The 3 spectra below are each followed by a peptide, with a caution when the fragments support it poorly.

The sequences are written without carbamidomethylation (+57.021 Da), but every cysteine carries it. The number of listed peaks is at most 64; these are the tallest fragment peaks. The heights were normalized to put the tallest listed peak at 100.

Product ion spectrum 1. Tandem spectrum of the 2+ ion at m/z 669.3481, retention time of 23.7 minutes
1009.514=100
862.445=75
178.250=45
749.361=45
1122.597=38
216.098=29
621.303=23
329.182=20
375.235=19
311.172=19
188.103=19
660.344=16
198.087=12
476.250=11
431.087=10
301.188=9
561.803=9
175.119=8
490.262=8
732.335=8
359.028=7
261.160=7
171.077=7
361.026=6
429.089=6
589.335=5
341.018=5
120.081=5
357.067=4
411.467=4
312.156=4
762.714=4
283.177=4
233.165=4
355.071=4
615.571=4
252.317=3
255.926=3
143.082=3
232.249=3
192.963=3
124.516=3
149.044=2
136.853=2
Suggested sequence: no peptide assigned

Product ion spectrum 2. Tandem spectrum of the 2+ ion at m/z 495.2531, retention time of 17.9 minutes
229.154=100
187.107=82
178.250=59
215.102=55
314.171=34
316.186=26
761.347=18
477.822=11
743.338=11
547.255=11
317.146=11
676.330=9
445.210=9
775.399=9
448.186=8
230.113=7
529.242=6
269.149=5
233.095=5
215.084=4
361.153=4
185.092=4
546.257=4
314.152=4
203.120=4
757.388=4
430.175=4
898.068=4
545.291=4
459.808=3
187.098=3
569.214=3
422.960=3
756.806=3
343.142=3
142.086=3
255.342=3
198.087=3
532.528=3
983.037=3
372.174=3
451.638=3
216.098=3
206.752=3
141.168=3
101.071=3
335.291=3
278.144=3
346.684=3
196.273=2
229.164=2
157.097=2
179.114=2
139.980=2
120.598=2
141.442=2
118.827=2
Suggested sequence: no reliable match

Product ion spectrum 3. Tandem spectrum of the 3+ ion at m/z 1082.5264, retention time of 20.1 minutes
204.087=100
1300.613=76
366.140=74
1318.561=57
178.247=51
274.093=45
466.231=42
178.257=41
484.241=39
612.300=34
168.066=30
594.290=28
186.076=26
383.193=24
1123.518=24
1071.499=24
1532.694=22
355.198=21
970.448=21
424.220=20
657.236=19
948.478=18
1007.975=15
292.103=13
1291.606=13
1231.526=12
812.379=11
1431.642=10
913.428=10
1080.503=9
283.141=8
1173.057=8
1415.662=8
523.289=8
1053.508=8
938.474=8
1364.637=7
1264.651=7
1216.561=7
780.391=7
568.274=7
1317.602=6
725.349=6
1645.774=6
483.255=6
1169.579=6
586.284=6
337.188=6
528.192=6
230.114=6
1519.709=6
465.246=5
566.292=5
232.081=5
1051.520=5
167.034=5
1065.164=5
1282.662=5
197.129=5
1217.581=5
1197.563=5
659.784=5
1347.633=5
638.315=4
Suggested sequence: KPELQCETENELIKDTKSADNPDGGLQSK as its M+1 isotope
Conf.: uncertain
Peak assignments:
1532.694 y15
355.198 b3
337.188 b3-H2O

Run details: The sample analysed here came from Homo sapiens. The digest was prepared with trypsin. Measured on Orbitrap Fusion Lumos (HCD).